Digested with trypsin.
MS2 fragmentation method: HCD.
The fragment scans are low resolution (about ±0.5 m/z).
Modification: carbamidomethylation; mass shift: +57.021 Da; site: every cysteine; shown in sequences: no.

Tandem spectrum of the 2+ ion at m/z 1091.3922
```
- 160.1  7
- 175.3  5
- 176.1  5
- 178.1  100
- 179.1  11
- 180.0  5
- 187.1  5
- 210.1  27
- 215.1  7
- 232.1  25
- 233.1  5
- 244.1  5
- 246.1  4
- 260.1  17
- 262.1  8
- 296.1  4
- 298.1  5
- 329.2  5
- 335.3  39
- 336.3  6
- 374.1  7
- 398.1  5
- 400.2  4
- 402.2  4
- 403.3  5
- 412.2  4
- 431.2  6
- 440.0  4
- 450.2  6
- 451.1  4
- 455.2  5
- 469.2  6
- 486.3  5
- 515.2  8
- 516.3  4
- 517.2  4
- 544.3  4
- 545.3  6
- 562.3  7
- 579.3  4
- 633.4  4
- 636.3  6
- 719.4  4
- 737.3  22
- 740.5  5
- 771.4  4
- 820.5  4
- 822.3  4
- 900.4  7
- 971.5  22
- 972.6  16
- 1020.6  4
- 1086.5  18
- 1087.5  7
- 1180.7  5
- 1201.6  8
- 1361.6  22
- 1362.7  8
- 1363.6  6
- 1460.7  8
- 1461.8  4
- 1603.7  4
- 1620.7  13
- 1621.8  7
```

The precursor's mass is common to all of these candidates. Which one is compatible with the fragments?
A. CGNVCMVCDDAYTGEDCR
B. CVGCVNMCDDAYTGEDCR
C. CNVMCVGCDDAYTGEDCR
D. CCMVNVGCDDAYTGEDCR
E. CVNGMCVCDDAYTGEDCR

The answer is E.

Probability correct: 99%
Peaks accounted for: y1 = 175.3 | a2 = 232.1 | b2 = 260.1 | y2 = 335.3 | b3 = 374.1 | a4 = 403.3 | b4 = 431.2 | y3 = 450.2 | b5-H2O = 544.3 | b5-NH3 = 545.3 | y4 = 579.3 | y5 = 636.3 | y6-H2O = 719.4 | y6 = 737.3 | y7 = 900.4 | y8 = 971.5 | y8 isotope = 972.6 | y9 = 1086.5 | y9 isotope = 1087.5 | y10 = 1201.6 | y11 = 1361.6 | y11 isotope = 1362.7 | y12 = 1460.7 | y12 isotope = 1461.8 | y13 = 1620.7 | y13 isotope = 1621.8